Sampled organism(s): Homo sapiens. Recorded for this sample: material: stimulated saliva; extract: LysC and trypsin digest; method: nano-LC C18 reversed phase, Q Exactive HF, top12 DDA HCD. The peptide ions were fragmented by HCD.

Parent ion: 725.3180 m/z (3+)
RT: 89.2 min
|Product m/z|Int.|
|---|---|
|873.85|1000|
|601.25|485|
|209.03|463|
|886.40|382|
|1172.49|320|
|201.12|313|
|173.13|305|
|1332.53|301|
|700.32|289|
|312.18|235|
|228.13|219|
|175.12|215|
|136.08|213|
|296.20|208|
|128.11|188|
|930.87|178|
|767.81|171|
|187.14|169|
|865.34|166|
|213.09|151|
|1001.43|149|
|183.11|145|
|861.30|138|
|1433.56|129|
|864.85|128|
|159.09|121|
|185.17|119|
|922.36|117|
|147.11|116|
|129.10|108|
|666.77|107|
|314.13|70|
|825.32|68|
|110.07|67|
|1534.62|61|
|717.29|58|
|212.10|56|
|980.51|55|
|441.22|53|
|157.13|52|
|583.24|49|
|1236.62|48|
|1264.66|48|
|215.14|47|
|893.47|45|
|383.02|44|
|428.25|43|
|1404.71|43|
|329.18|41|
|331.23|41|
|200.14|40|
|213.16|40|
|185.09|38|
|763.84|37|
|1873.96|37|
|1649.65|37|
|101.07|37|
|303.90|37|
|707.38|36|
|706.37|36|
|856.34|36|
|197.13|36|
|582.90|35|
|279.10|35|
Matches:
- VTINPDTTC[+57.0215]GNDWVC[+57.0215]EHR | 99%
Modifications: carbamidomethylation on C9 and carbamidomethylation on C15 | Chemical formula: C89H136N28O32S2 | Explained intensity: 76% | Precursor neutral mass: 2172.932 Da
Peak annotations: 110.07 = immonium H; 159.09 = immonium W; 173.13 = a(2); 175.12 = y(1); 183.11 = b(2)-H2O; 185.09 = int. PD-CO; 187.14 = int. TI-CO; 197.13 = int. TI-H2O; 200.14 = int. IN-CO; 201.12 = b(2); 212.10 = int. NP; 213.09 = int. PD; 215.14 = int. TI; 228.13 = int. IN; 296.20 = b(3)-H2O; 312.18 = y(2); 314.13 = int. PDT; 329.18 = int. TIN; 428.25 = b(4); 441.22 = y(3); 583.24 = y(4)-H2O; 601.25 = y(4); 666.77 = y(10) 2+; 700.32 = y(5); 717.29 = y(11) 2+; 767.81 = y(12) 2+; 825.32 = y(13) 2+; 864.85 = y(14)-H2O 2+; 865.34 = y(14)-NH3 2+; 873.85 = y(14) 2+; 886.40 = y(6); 922.36 = y(15)-NH3 2+; 930.87 = y(15) 2+; 1001.43 = y(7); 1172.49 = y(9); 1332.53 = y(10); 1433.56 = y(11); 1534.62 = y(12); 1649.65 = y(13)